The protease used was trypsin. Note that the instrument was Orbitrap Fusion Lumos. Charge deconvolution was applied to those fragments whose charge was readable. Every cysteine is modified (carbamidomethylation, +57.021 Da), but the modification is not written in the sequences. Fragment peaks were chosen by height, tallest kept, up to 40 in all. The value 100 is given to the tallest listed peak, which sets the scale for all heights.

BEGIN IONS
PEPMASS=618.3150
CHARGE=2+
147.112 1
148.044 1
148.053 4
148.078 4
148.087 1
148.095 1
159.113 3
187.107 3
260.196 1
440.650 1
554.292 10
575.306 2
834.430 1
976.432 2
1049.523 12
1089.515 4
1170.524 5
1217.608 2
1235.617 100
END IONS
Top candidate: SVSQSDRDTLK - 90%
Modifications: none
Formula: C49H86N16O21
Calculated mass: 1234.6153 Da
Intensity explained: 80%
Cleavages seen: 4 of 10
Residues the ladder does not order: S1-V2, S3-Q4, S5-T9
Peak identities:
mz,ion
147.112,y1
159.113,a2
187.107,b2
260.196,y2
834.430,y7
976.432,b9
1049.523,y9
1089.515,b10
1235.617,precursor